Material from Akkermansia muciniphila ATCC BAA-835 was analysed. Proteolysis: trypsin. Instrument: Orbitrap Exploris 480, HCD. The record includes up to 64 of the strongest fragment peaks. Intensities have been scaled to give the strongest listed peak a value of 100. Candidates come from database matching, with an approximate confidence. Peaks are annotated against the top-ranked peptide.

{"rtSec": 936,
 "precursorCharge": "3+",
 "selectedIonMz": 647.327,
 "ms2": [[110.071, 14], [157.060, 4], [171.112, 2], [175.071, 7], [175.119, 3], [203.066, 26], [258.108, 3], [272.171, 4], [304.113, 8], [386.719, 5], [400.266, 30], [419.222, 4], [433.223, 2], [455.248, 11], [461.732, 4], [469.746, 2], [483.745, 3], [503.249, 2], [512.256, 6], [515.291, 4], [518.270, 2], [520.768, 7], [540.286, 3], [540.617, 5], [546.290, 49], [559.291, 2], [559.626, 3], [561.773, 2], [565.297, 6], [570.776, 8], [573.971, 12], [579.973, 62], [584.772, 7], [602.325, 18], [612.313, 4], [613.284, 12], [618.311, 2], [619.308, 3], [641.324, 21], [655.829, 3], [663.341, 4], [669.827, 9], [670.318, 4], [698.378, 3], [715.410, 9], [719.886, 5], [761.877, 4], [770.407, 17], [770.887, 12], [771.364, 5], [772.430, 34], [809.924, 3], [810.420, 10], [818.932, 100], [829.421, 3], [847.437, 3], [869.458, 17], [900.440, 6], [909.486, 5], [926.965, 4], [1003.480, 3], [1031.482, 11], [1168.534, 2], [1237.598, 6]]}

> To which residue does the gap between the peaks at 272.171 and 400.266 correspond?
The gap comes to 128.095. The residue that fits is lysine (K), residue mass 128.095.

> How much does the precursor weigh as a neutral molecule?
Take the m/z, subtract 1.00728, multiply what remains by 3, and you get 1938.959 Da.

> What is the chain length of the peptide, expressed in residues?
The peptide is 17 residues long.

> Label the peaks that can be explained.
y1 +R at 175.119, y2 +P at 272.171, y3 +K at 400.266, y4 +D at 515.291, y5 +S at 602.325, y6 +L at 715.410, y7 +G at 772.430, y7++ at 386.719, y8 +H at 909.486, y8++ at 455.248, y9++ +M at 520.768, y11++ +RE at 663.341, y12++ +I at 719.886, y13++ +T at 770.407, y14++ +P at 818.932, y14+++ at 546.290, y15++ +T at 869.458, y15+++ at 579.973, y16++ +D at 926.965, y16+++ at 618.311, b2 +SD at 203.066, b3 +T at 304.113, b8 at 900.440, b9 +M at 1031.482, b10 +H at 1168.534, b10++ at 584.772, b11++ +G at 613.284, b12++ +L at 669.827, y6-NH3 at 698.378, y9-NH3++ at 512.256, y14-H2O++ at 809.924, y14-NH3++ at 810.420, a2 at 175.071, a9 at 1003.480, prec-H2O+++ at 641.324, GL internal at 171.112, H immonium at 110.071

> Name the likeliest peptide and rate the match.
SDTPTIREMHGLSDKPR
Probability: 0.99